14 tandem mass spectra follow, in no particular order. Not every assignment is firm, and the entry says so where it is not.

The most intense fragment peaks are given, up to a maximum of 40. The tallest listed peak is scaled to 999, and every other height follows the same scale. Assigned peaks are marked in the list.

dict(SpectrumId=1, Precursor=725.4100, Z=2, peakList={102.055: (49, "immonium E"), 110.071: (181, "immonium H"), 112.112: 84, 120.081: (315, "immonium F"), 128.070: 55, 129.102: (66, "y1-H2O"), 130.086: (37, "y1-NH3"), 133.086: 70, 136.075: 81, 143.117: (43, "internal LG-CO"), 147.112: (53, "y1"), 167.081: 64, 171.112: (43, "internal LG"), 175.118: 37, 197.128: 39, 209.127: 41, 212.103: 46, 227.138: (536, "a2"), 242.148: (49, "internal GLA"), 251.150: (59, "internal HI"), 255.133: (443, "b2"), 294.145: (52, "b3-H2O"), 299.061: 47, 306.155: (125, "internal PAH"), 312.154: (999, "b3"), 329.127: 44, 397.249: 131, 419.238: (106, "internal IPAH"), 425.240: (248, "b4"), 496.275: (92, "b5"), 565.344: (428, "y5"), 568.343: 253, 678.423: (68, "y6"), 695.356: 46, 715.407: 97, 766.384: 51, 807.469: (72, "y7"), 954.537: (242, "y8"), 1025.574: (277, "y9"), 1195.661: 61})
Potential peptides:
- (+26.02)-DLGLAFEIPAHIK (80%)

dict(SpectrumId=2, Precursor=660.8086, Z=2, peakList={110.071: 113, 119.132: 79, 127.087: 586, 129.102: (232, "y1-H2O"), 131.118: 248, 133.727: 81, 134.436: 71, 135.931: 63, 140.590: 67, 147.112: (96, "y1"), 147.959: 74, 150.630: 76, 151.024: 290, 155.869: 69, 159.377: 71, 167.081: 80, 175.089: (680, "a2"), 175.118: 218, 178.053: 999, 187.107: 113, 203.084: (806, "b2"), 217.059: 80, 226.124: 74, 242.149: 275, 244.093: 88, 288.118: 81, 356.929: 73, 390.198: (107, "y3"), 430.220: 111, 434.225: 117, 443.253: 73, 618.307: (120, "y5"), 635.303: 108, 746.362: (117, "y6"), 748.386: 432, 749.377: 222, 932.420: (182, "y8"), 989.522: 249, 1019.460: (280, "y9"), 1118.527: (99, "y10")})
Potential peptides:
- AMVSN(+0.98)AQLDNEK (95%)
Molecular formula: C53H89N15O22S | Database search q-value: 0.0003 | Residues the ladder does not order: A1-M2, N5-A6, L8-D9, N10-E11

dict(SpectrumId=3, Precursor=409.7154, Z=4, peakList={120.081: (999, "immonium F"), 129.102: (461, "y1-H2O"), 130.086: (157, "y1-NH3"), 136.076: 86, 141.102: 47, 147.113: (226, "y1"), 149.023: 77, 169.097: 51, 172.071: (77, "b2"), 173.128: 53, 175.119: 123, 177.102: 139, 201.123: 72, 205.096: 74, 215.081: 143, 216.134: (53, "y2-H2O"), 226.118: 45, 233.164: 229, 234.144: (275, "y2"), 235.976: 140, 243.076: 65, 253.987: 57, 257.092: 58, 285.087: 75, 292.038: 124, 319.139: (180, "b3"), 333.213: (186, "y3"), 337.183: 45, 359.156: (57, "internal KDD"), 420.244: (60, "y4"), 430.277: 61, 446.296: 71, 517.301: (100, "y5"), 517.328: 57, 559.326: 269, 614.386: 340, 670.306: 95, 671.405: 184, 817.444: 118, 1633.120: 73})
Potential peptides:
- NGFIQSLKDDPSVSK at M+1 (99%)
Molecular formula: C71H115N19O25 | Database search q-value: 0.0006 | Protein match: Immunoglobulin G-binding protein A (spa, P38507) | Residues the ladder does not order: N1-G2, I4-D10

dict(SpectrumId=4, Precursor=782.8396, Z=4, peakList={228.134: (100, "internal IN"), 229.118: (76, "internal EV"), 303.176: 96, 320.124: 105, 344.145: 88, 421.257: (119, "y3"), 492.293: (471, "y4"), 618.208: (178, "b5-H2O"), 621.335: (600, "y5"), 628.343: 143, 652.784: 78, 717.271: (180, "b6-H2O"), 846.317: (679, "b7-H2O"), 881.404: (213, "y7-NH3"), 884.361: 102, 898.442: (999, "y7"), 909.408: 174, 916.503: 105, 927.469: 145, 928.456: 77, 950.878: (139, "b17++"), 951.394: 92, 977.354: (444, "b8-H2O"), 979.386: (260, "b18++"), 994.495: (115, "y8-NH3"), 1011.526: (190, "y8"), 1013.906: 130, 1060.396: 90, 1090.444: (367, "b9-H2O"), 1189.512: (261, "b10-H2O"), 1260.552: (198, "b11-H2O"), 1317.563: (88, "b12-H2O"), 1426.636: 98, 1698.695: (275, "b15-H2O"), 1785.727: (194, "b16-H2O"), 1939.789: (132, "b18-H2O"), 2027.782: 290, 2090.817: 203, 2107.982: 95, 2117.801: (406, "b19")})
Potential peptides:
- M(+15.99)TEEEVEMLVAGHEDSN(-17.03)GC(+57.02)INYEAFVR (40%)

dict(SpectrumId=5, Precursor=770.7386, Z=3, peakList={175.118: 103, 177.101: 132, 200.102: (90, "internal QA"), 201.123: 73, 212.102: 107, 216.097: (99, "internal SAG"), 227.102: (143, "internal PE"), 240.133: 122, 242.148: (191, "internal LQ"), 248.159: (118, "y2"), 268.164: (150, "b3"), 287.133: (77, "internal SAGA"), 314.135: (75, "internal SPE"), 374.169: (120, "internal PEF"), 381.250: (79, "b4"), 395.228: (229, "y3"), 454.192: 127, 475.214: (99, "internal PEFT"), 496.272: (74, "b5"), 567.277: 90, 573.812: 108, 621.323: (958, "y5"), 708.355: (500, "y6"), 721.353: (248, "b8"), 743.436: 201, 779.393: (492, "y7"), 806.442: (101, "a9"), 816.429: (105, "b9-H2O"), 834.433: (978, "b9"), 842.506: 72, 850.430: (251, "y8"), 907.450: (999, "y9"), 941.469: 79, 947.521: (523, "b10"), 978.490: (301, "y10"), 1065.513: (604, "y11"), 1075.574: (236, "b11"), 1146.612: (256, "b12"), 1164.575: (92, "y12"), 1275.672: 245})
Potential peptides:
- GPLLDD(-18.01)GALLQAVSAGAASPEFTK (70%)
- GPLLD(-18.01)DGALLQAVSAGAASPEFTK (15%)
Localization is not certain.
Protein match: Protein FAM98A (Fam98a, Q5FWT1)

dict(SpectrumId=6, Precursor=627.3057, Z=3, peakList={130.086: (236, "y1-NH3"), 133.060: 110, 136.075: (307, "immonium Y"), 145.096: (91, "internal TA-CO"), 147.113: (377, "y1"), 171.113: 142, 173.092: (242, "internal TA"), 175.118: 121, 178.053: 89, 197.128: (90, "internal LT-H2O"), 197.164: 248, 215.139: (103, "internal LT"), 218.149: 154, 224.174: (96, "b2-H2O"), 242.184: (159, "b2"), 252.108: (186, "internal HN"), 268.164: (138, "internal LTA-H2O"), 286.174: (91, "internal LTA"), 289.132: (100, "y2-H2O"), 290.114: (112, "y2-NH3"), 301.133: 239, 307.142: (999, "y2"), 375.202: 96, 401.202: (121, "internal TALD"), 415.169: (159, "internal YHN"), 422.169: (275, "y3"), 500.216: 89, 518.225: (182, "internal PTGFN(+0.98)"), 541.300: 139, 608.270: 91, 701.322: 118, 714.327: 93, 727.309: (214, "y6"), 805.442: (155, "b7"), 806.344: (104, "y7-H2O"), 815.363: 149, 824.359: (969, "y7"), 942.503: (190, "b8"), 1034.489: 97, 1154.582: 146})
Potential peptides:
- KLTALDYHNPTGFN(+0.98)C(+57.02)K (99%)
Molecular formula: C83H126N22O26S | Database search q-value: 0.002 | Residues the ladder does not order: K1-L2, T3-Y7, T11-F13

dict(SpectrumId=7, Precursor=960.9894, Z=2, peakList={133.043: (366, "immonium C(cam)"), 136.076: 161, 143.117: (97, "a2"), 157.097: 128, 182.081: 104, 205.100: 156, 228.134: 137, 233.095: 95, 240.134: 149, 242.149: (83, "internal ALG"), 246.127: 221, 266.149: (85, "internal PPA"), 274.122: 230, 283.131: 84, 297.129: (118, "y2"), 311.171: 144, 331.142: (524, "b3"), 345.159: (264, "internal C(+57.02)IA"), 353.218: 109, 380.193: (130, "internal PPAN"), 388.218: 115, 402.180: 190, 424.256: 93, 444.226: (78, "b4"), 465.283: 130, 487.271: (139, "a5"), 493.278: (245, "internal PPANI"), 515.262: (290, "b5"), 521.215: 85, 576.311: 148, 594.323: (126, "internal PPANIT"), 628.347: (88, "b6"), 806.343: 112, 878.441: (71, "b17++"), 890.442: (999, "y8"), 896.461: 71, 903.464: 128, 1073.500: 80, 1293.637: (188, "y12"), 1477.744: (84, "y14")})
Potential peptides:
- GIC(+57.02)IALGMSKPPANITMF (90%)
Molecular formula: C85H141N21O23S3 | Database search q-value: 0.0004 | Protein match: Protein FAM98A (Fam98a, Q5FWT1) | Cleavage: one end was not made by the enzyme | Residues the ladder does not order: G1-C3, G7-K10, P11-T16

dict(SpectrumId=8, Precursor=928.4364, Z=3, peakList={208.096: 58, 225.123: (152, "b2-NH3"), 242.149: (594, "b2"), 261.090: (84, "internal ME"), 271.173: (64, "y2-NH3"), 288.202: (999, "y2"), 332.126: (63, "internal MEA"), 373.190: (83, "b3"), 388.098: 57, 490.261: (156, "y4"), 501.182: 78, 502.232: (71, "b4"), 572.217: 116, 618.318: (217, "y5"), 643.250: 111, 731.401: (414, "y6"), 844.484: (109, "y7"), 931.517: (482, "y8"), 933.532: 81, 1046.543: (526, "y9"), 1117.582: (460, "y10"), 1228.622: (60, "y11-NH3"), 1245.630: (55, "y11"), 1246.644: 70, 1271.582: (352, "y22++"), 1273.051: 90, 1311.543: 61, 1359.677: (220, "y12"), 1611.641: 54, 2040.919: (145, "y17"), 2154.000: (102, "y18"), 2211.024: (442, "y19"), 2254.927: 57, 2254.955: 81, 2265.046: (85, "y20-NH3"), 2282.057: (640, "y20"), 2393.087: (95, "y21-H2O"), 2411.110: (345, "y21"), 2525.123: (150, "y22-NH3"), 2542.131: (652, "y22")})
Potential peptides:
- LQMEAGLC(+57.02)EEQLNQADSLLQSDIR with a sodium ion in place of a proton (+21.982 Da) (unlocalised) (90%)
Protein match: Plectin (Plec, A0A0G2K5T2)

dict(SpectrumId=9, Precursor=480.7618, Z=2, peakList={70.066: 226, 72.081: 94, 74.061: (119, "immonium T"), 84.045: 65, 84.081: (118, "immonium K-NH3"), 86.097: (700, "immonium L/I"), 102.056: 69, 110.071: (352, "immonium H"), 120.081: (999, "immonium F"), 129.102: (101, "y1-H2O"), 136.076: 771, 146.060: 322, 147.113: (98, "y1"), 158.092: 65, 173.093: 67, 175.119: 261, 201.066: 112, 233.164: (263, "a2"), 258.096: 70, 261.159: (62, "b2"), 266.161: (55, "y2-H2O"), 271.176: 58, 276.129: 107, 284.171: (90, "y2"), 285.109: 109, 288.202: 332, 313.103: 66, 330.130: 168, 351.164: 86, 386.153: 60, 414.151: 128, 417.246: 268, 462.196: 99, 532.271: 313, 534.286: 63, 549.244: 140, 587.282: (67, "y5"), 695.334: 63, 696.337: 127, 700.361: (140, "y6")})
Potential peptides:
- LFLDSTHK (60%)

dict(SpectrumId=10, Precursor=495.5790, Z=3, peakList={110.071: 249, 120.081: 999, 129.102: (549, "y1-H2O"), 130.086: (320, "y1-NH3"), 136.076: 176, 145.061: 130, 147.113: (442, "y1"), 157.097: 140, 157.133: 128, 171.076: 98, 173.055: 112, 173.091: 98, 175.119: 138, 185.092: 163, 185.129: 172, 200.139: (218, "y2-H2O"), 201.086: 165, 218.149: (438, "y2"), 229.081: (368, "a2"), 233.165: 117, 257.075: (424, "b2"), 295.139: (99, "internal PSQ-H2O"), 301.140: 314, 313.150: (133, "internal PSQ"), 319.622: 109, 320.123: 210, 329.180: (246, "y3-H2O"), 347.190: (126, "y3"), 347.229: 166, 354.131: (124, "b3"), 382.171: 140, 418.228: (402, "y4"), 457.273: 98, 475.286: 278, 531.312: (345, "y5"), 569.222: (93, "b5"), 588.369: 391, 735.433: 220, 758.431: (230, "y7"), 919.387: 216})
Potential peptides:
- (+26.02)-DDPSQSANLLAEAK (85%)
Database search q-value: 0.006 | Protein match: Immunoglobulin G-binding protein A (spa, P38507) | Residues the ladder does not order: D1-D2, S4-Q5, S6-A7, N8-L9

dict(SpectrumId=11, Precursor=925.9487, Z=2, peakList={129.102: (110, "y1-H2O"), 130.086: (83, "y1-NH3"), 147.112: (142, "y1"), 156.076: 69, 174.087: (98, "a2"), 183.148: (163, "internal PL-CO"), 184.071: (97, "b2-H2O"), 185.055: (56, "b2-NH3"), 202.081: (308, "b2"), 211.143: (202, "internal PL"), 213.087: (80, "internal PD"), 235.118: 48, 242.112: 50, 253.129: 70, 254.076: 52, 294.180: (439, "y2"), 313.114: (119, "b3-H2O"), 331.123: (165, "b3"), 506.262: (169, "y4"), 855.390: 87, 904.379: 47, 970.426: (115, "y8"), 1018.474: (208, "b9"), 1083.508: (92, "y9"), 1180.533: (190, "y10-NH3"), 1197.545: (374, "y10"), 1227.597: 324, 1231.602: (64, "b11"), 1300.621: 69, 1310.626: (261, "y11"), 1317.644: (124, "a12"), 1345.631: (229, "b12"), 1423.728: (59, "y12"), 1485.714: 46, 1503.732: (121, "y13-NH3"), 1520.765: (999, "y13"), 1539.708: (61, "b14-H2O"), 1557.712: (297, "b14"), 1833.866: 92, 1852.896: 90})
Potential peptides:
- NSEPLINLDVNNPDFK + a sodium ion in place of a proton (+21.982 Da) (site open) (90%)

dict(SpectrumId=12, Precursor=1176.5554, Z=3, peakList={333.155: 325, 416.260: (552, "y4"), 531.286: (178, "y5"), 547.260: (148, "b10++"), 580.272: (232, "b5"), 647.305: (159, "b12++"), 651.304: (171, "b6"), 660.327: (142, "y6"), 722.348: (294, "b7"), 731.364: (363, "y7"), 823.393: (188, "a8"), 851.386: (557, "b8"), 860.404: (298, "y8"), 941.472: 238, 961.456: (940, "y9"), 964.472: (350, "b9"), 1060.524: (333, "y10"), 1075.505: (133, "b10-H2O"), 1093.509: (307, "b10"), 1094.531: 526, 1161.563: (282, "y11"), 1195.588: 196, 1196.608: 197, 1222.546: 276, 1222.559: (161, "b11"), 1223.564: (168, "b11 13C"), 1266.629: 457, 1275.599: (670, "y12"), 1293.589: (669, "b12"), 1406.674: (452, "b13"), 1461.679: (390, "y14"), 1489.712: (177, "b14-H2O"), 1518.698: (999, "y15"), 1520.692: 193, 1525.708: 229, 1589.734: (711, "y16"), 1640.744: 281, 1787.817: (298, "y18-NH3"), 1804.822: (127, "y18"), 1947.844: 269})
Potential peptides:
- ELAHEAAELEEALTQSSQAGGENTVTEAEDAAVR at M+1 (99%)
Molecular formula: C144H232N42O61 | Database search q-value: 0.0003 | Residues the ladder does not order: E1-E5, T14-S16, S17-Q18, G21-E22, A31-R34

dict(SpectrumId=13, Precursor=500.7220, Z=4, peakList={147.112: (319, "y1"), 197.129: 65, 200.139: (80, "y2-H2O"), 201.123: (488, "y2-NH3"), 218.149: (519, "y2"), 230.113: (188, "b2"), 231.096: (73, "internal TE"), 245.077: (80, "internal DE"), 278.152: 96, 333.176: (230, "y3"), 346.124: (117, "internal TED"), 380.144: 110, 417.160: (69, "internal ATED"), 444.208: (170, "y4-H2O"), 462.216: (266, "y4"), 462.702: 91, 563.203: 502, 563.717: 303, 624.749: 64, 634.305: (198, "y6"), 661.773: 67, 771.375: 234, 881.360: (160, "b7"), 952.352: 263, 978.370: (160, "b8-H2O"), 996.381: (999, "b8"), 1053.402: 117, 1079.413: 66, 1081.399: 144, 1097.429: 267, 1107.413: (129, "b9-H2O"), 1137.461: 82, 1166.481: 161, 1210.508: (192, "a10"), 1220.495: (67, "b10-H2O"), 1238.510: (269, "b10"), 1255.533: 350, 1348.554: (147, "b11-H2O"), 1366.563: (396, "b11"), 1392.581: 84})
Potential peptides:
- TQLEELEDELQATEDAK + a calcium ion in place of two protons (+37.947 Da) (site open) (90%)

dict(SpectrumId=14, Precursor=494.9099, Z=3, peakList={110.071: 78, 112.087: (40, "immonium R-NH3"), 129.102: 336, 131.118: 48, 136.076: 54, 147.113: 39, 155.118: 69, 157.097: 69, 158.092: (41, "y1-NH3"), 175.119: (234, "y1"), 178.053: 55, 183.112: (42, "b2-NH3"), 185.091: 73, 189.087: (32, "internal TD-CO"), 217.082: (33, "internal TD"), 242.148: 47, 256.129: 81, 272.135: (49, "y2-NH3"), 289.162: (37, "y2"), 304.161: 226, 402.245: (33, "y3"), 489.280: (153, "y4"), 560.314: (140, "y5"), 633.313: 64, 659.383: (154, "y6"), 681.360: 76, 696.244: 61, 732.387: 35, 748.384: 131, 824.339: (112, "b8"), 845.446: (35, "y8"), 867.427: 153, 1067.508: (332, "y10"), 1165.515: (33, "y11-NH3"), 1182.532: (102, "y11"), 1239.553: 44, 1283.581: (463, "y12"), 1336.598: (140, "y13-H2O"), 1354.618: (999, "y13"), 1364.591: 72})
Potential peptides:
- KATDAEADVASLNR plus a sodium ion in place of a proton (+21.982 Da), site not determined (90%)

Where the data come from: Sample from Rattus norvegicus. Protein digestion was performed with trypsin. Instrument of acquisition: Q Exactive. Peaks come from MaxQuant's processed lists, in which most multiply charged fragments are given as 1+.